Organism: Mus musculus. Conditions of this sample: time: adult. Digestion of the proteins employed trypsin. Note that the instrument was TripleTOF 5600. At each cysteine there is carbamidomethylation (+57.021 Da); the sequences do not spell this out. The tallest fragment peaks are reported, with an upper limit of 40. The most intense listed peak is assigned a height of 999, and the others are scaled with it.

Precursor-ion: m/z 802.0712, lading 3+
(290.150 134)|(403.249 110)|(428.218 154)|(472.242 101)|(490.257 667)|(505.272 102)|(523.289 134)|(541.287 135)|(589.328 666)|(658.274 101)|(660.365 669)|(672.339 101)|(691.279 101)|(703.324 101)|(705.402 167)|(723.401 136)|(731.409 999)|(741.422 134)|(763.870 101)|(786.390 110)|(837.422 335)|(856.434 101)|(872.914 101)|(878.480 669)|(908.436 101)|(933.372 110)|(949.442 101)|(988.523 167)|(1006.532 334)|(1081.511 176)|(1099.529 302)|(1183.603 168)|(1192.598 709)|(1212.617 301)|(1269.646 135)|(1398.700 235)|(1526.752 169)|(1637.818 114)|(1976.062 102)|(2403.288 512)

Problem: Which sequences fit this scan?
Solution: AGPTTLSIDENIGEQFAAVSIDR
Probability: 0.99
Lower-ranked matches: none in contention

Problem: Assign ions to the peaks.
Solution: 731.41 [y7], 1192.60 [y11], 660.37 [y6], 878.48 [y8], 490.26 [y4], 589.33 [y5], 1006.53 [y9], 1099.53 [b11], 1212.62 [b12], 1398.70 [b14], 1081.51 [b11-H2O], 1526.75 [b15], 988.52 [y9-H2O], 428.22 [b5], 723.40 [b8-H2O], 1269.65 [b13], 290.15 [y2], 523.29 [b6-H2O], 741.42 [b8], 856.43 [b9]

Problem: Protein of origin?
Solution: Laminin subunit alpha-5 (Lama5, Q61001), residues 2817 to 2839 (not unique: other genes encoding it, 1).

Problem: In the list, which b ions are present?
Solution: b5, b8, b9, b11, b12, b13, b14 and b15.